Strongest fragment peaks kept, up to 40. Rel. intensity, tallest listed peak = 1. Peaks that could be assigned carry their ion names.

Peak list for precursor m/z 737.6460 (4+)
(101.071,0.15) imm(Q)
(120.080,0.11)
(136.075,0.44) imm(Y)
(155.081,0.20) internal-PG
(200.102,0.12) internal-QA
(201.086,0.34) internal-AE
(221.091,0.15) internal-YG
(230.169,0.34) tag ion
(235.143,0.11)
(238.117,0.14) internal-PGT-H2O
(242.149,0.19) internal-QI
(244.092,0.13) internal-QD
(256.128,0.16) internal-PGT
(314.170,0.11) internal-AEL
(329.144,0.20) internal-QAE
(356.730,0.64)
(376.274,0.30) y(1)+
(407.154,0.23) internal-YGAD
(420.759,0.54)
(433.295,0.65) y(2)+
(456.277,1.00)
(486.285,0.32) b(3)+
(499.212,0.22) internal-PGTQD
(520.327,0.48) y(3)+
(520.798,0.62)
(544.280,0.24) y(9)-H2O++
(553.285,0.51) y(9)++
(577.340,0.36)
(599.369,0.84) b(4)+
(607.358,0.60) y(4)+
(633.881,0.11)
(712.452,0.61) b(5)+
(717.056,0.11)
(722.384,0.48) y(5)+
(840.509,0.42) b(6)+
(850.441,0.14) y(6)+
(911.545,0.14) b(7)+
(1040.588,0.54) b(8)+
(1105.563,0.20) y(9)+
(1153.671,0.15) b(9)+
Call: (+229.16)-AGQILQAELLAVYGADPGTQDSSGK(+229.16)
Estimated confidence: very strong
Modified residues: a TMT 6/10/11-plex tag on the N-terminus and a TMT 6/10/11-plex tag on K25; Calculated monoisotopic mass: 2946.5704 Da; Mass error: -5.3 ppm; Bonds covered: 14 of 24; Protein's organism: Mus musculus; Measured neutral mass: 2946.555 Da

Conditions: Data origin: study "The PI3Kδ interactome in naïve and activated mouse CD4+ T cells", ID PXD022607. The sample under study is from Mus musculus. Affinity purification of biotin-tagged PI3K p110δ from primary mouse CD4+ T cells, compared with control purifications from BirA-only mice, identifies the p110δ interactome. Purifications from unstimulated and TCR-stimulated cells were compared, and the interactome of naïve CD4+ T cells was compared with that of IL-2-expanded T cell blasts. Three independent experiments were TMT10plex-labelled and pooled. The sample: material: CD4+ T cell blasts; extract: streptavidin affinity purification; mixed: p110δ-AviTag vs control pull-down, unstimulated vs TCR-stimulated. enzyme=trypsin. MS2 spectra: HCD, acquired on Q Exactive Plus.